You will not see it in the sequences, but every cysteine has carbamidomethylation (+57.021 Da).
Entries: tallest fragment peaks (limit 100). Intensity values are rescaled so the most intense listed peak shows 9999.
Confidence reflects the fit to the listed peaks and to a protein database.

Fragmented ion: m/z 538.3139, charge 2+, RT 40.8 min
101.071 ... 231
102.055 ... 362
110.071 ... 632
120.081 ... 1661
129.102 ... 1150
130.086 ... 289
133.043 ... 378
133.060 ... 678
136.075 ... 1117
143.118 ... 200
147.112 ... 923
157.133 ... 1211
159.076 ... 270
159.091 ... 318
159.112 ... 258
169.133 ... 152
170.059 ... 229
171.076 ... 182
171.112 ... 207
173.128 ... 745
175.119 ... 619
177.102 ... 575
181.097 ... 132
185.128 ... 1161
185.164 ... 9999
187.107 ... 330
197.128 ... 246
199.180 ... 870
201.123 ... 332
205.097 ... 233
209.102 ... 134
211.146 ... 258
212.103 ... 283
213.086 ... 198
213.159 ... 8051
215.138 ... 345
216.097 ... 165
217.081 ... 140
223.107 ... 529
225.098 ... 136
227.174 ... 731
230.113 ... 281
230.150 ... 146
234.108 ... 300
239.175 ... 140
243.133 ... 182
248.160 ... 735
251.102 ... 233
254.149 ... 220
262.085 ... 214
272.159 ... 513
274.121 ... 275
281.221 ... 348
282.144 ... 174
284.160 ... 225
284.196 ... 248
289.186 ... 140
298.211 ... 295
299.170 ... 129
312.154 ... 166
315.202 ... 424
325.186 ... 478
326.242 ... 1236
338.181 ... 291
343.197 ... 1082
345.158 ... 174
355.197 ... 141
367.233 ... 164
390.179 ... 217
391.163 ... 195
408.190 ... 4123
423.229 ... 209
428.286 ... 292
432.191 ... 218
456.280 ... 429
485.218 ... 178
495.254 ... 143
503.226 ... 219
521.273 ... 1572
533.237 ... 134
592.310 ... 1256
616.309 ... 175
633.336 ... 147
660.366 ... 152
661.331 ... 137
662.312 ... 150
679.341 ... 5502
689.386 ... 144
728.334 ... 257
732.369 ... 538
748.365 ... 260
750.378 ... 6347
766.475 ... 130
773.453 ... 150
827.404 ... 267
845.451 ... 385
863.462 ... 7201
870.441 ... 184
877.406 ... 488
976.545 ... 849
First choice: VLLASAICTK [very high, 99%]
Formula: C47H86N12O14S; Intensity explained: 76%; Backbone bonds with an ion: 9 of 9; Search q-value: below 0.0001; Protein: Coatomer subunit delta (LOC116287257, A0A6P8H2C2); Position in protein: 2-11; Neutral mass: 1074.613 Da
Fragment annotation: y1 +K 147.112; y2 +T 248.160; y3 +C 408.190; y4 +I 521.273; y5 +A 592.310; y6 +S 679.341; y7 +A 750.378; y8 +L 863.462; y9 +L 976.545; b2 +VL 213.159; b3 +L 326.242; y1-H2O 129.102; y1-NH3 130.086; y2-H2O 230.150; y3-H2O 390.179; y3-NH3 391.163; y6-H2O 661.331; y6-NH3 662.312; y7-H2O 732.369; y8-H2O 845.451; y8-H2O 2+ 423.229; a2 185.164; int LA-CO 157.133; int AS 159.076; int LA 185.128; int LL-CO 199.180; int ASA-H2O 212.103; int LL 227.174; int ASA 230.113; int LAS-H2O 254.149; int CT 262.085; int LAS 272.159; int IC 274.121; int LLA 298.211; int LASA 343.197; int AIC 345.158; int SAIC 432.191; C(cam) immonium 133.043

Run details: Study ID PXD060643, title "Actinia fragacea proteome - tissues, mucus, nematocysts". Organism: Actinia fragacea. Recorded for this sample: material: nematocysts; extract: SDT buffer protein extract, trypsin digest. The digestion used trypsin. Data acquired on Q Exactive HF.